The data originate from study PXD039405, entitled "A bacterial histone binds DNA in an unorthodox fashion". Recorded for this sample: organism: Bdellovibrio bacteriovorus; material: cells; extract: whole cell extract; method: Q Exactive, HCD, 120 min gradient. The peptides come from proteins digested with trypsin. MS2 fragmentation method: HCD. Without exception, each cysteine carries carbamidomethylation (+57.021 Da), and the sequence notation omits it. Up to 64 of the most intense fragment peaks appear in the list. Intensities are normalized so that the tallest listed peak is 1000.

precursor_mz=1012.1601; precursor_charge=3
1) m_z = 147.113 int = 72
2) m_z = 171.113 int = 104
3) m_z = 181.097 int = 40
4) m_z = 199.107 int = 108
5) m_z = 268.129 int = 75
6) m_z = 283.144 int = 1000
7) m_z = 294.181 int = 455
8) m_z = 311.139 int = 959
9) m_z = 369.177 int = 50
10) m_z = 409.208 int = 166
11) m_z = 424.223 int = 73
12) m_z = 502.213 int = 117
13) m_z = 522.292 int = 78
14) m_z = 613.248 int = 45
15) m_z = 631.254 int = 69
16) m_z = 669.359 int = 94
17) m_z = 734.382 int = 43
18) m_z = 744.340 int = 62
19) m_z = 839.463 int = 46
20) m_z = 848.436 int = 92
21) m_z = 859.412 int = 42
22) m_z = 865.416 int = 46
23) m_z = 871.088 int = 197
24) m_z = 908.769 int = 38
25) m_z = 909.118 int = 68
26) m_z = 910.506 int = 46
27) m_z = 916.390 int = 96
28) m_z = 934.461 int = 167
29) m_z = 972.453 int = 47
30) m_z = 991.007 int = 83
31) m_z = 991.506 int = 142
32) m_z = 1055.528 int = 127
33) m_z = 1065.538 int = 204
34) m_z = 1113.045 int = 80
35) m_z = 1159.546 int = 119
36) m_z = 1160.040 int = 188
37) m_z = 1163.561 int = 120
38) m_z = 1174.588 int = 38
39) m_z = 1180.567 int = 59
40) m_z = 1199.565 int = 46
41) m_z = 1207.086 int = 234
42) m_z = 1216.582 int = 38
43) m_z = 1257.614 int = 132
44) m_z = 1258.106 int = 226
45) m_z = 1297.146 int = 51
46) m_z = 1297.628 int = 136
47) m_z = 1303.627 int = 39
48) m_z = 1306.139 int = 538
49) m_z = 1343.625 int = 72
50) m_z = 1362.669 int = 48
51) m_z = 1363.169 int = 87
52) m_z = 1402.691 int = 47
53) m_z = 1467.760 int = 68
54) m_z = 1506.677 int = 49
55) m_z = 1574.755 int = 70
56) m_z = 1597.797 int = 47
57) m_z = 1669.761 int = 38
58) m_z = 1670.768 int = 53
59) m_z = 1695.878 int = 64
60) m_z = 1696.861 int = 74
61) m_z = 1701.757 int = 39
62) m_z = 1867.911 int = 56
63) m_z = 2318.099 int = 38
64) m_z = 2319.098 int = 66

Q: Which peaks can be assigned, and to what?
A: [(147.11, "y1"), (171.11, "int(LG)"), (181.10, "int(PT-H2O)"), (199.11, "int(PT)"), (283.14, "a2"), (294.18, "y2"), (311.14, "b2"), (409.21, "y3"), (424.22, "b3"), (502.21, "int(PTSTD)"), (522.29, "y4"), (631.25, "int(PTSTDE)"), (669.36, "y5"), (734.38, "y13(2+)"), (839.46, "y7"), (848.44, "y15(2+)"), (871.09, "y24(3+)"), (910.51, "y8"), (934.46, "y17(2+)"), (991.01, "y18(2+)"), (991.51, "y18(2+) M+1"), (1055.53, "y19(2+)"), (1113.05, "y20(2+)"), (1163.56, "y21(2+)"), (1207.09, "y22(2+)"), (1257.61, "y23(2+)"), (1258.11, "y23(2+) M+1"), (1297.63, "y24-NH3(2+)"), (1306.14, "y24(2+)"), (1362.67, "y25(2+)"), (1363.17, "y25(2+) M+1"), (1467.76, "y13"), (1695.88, "y15"), (1867.91, "y17")]

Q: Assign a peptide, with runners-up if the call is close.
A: {"YFLPTSTDELGDVEGNRTEAGLFIDFK": 0.99}